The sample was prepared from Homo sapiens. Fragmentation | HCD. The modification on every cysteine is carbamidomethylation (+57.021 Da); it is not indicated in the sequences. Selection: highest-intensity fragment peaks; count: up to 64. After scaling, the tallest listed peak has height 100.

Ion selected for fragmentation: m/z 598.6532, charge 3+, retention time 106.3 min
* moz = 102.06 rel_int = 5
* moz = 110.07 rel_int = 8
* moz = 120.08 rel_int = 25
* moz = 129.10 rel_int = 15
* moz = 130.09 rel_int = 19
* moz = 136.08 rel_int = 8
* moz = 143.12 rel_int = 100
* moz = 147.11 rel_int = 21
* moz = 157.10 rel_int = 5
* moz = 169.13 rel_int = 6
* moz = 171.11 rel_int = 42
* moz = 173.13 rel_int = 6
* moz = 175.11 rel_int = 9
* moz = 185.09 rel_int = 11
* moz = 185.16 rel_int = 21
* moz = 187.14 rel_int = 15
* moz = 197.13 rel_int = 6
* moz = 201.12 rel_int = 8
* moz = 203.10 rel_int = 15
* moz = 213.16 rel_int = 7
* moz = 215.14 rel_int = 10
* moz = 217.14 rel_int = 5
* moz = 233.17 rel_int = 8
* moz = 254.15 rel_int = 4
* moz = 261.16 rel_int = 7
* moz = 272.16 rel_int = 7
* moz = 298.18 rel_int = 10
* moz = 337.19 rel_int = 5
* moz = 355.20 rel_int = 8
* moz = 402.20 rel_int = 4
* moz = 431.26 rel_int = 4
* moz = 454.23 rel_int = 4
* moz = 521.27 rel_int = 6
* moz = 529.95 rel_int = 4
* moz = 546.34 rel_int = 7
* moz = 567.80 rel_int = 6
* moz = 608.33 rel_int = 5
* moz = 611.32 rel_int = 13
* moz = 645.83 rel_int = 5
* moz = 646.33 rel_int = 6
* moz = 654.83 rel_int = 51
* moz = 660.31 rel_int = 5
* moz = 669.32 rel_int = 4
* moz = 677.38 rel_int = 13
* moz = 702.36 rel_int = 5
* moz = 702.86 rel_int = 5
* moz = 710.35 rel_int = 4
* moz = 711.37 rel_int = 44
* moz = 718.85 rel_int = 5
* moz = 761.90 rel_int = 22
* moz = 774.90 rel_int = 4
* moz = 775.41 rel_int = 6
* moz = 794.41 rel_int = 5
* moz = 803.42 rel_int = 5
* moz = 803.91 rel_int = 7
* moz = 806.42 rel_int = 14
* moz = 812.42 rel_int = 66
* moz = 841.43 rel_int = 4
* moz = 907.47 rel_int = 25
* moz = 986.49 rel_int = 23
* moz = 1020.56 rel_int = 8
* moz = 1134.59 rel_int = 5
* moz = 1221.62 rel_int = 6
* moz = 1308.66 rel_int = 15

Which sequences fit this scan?
AVTTISSNLTEMSRGVK
Probability: 0.99

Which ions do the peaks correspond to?
102.06	E immonium
129.10	y1-H2O
130.09	y1-NH3
143.12	a2
147.11	y1
157.10	internal-GV
171.11	b2
173.13	internal-VT-CO
175.11	internal-TT-CO
185.09	internal-TT-H2O
187.14	internal-TI-CO
197.13	internal-TI-H2O
201.12	internal-VT
203.10	internal-TT
215.14	internal-TI
254.15	b3-H2O
272.16	b3
355.20	b4-H2O
402.20	internal-ISSN
454.23	y8(2+)
546.34	y5
567.80	y10(2+)
611.32	y11(2+)
645.83	y12-H2O(2+)
646.33	y12-H2O(2+) M+1
654.83	y12(2+)
677.38	y6
702.86	y13-NH3(2+)
711.37	y13(2+)
761.90	y14(2+)
803.42	y15-H2O(2+)
803.91	y15-NH3(2+)
806.42	y7
812.42	y15(2+)
907.47	y8
1020.56	y9
1134.59	y10
1221.62	y11
1308.66	y12

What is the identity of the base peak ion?
For m/z 143.12, the assignment is a2: the first 2 residues (AV), charge 1+, minus CO.

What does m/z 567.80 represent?
It is y10(2+) at m/z 567.80: the last 10 residues (NLTEMSRGVK), charge 2+.

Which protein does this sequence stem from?
Talin-1 (TLN1, Q9Y490), residues 576 to 592.